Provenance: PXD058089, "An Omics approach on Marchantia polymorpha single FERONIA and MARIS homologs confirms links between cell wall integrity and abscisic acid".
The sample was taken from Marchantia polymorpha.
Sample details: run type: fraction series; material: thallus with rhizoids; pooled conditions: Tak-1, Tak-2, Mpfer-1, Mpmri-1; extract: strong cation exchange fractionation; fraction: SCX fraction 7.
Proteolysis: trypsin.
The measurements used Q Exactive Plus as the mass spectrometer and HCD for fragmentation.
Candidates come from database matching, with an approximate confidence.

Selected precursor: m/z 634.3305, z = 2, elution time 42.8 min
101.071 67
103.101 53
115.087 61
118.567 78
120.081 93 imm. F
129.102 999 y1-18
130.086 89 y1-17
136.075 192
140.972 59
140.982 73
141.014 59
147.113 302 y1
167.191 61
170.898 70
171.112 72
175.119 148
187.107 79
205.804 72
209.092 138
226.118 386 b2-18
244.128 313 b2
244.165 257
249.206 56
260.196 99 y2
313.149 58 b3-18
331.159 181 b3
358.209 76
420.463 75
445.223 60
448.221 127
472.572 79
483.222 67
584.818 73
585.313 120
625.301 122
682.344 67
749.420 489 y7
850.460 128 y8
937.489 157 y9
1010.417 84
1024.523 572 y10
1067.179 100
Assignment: DKSSTPSGFTLK
Chance of being right: 99%
Next best: nothing close
Modifications: none | Elemental formula: C55H90N14O20 | Precursor mass error: +0.7 ppm | Matched intensity: 59% | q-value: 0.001 | Neutral mass: 1266.646 Da